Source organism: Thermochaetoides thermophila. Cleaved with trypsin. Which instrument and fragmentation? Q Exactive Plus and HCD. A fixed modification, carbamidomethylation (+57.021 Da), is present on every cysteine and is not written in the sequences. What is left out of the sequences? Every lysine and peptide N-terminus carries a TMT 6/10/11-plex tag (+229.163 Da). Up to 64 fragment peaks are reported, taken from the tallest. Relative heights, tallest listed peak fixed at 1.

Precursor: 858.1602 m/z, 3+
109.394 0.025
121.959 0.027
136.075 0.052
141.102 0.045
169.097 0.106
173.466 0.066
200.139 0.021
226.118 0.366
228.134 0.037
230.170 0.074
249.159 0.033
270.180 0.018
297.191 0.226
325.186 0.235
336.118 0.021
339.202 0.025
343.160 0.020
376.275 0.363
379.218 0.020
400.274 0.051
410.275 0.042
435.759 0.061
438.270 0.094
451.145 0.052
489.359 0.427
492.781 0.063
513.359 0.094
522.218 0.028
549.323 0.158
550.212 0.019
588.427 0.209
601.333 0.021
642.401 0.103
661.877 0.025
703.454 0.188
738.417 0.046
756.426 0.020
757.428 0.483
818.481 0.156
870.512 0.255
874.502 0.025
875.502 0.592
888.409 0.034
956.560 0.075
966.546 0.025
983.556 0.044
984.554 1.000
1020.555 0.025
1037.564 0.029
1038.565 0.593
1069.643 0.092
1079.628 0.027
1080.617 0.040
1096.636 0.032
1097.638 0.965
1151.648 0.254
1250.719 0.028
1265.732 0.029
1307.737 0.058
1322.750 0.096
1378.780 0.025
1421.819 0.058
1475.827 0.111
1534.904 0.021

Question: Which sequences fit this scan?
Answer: GILEDLNLPAGVIYGDDVLK (confidence 99%)

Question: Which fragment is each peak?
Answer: b7 at 984.55; b8 at 1097.64; y7 at 1038.57; y6 at 875.50; b5 at 757.43; y2 at 489.36; internal PAG at 226.12; y1 at 376.28; b6 at 870.51; y8 at 1151.65; internal NLP at 325.19; y3 at 588.43; y4 at 703.45; y5 at 818.48; y12 at 1475.83; internal PA at 169.10; b4 at 642.40; b11 at 1322.75; b3 at 513.36; internal LNLP at 438.27; a8 at 1069.64; a7 at 956.56; whole tag at 230.17; y10 at 1307.74; b12 at 1421.82; internal YGDD at 451.15; Y immonium at 136.08; b2 at 400.27; y12²⁺ at 738.42; internal PA-CO at 141.10; b8-NH3 at 1080.62; internal LN at 228.13; b10 at 1265.73; y9 at 1250.72; b8-H2O at 1079.63; y11 at 1378.78; b7-H2O at 966.55; internal LPAG at 339.20; y7-H2O at 1020.56; internal YGD at 336.12; internal PAGVIY at 601.33; internal LN-CO at 200.14; b13 at 1534.90; internal DLN at 343.16; internal GVI at 270.18

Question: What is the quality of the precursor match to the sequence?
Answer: That is an error of +0.9 ppm, since the calculated m/z is 858.1595.

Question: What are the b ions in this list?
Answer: b2, b3, b4, b5, b6, b7, b8, b10, b11, b12 and b13.

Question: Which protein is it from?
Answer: Fructose-bisphosphate aldolase (CTHT_0050360, G0SD09, Chaetomium thermophilum), residues 2 to 21.